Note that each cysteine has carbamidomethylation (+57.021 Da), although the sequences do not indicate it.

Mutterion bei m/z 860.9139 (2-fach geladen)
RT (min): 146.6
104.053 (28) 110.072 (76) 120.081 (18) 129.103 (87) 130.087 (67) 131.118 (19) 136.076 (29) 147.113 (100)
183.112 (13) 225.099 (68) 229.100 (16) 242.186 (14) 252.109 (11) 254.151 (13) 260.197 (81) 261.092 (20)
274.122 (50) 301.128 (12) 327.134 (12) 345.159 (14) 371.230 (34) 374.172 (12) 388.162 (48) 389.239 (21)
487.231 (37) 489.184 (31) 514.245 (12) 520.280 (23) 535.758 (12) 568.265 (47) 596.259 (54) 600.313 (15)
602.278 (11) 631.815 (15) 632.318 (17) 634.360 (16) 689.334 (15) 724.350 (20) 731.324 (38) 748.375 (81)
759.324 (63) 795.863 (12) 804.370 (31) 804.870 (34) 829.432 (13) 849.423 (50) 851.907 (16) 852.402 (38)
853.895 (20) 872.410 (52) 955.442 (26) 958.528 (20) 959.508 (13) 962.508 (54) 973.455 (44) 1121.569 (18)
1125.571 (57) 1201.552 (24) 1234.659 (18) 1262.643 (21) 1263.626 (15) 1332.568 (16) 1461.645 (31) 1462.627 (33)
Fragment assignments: 147.113 (y1); 129.103 (y1-H2O); 260.197 (y2); 748.375 (y6); 110.072 (imm. H); 130.087 (y1-NH3); 759.324 (b6); 1125.571 (y9); 962.508 (y8); 596.259 (b5); 872.410 (b7); 274.122 (b2); 849.423 (y7); 568.265 (a5); 973.455 (b8); 731.324 (b12++); 852.402 (parent-NH3++); 487.231 (b8++); 804.870 (y13++ 13C); 371.230 (y3-H2O); 804.370 (y13++); 489.184 (internal PMME); 1461.645 (b12); 136.076 (imm. Y); 104.053 (imm. M); 955.442 (b8-H2O); 1201.552 (b10); 520.280 (y4); 1262.643 (y10); 389.239 (y3); 261.092 (internal ME); 724.350 (y12++); 632.318 (y10++ 13C); 229.100 (internal PM); 851.907 (parent-H2O++); 631.815 (y10++); 345.159 (b3); 242.186 (y2-H2O); 535.758 (b9++); 301.128 (internal HY); 795.863 (y13-NH3++); 374.172 (internal MEL); 252.109 (internal NH)
Proposed peptide: ICANHYITPMMELK
Confidence in the match: 99%
Other contenders: none close
Chemical formula: C75H121N19O21S3 | Monoisotopic mass: 1719.8147 Da | Intensity explained: 79% | Bond coverage: 13 of 13 | Protein: Ran-specific GTPase-activating protein (RANBP1, P43487) | Position in protein: 98-111 | Organism: Homo sapiens | Measured neutral mass: 1719.813 Da | Residues the ladder does not order: none

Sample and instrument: Species: Homo sapiens. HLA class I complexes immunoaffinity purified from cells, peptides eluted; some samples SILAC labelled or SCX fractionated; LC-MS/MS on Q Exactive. Experimental condition: material: cells; extract: HLA class I bound peptides (immunoprecipitation); fraction: SCX fraction 3. Fragmentation type: HCD.